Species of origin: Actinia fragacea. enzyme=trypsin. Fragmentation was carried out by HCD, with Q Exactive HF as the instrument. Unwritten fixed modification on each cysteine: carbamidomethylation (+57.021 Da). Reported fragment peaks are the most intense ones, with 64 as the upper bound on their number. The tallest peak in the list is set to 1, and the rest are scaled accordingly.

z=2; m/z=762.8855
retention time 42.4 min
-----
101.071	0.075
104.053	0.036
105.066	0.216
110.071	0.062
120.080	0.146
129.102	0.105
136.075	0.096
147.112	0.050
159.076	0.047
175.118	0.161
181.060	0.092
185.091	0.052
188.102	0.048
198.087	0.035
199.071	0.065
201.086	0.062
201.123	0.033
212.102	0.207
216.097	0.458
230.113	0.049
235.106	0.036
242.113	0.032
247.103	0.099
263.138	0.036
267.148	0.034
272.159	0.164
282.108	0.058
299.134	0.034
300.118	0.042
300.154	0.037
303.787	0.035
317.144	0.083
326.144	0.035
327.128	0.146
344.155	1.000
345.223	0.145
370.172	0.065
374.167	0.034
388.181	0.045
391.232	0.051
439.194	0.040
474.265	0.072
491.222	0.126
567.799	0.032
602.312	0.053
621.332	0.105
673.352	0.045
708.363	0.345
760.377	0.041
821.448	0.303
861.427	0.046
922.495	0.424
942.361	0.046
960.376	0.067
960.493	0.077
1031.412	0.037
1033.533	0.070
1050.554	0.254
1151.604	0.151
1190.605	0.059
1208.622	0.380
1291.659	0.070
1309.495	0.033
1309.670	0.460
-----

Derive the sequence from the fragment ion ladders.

Precursor m/z 762.8855, charge 2+, neutral mass 1523.756 Da.

y series from the C-terminal end, starting value H2O + H+ (19.018):
y1 175.118: +156.100 = R
y3 345.223: +170.105 = a gap consistent with A + V, or G + L/I
y4 474.265: +129.042 = E
y5 621.332: +147.067 = F
y6 708.363: +87.031 = S
y7 821.448: +113.085 = L/I
y8 922.495: +101.047 = T
y9 1050.554: +128.059 = Q
y10 1151.604: +101.050 = T
y11 1208.622: +57.018 = G
y12 1309.670: +101.048 = T
Last y -> MH+ (whole peptide): 215.09 = a gap consistent with N + T, or Q + S

b series from the N-terminal end, starting value H+ (1.007):
b2 216.097: +215.090 = a gap consistent with N + T, or Q + S
b3 317.144: +101.047 = T
b4 374.167: +57.023 = G

Together the steps give {215.090}TGTQTLSFE{170.105}R, with each open stretch written as its mass. Read L as L or I.

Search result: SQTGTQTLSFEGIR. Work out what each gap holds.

215.090 Da is SQ, whose residues add up to 215.091.
170.105 Da is GI, whose residues add up to 170.106.
Calculated mass 1523.758 Da; observed 1523.756 Da.

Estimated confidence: secure, 99%
Peak assignments: 175.118 -> y1 | 345.223 -> y3 | 474.265 -> y4 | 621.332 -> y5 | 708.363 -> y6 | 821.448 -> y7 | 922.495 -> y8 | 1050.554 -> y9 | 1151.604 -> y10 | 1208.622 -> y11 | 1309.670 -> y12 | 216.097 -> b2 | 317.144 -> b3 | 374.167 -> b4 | 1033.533 -> y9-NH3 | 1190.605 -> y11-H2O | 1291.659 -> y12-H2O | 198.087 -> b2-H2O | 199.071 -> b2-NH3 | 299.134 -> b3-H2O | 300.118 -> b3-NH3 | 188.102 -> a2 | 159.076 -> int TG | 201.123 -> int LS | 212.102 -> int QT-H2O | 230.113 -> int QT | 235.106 -> int SF | 300.154 -> int EGI | 388.181 -> int QTGT | 101.071 -> Q immonium | 120.080 -> F immonium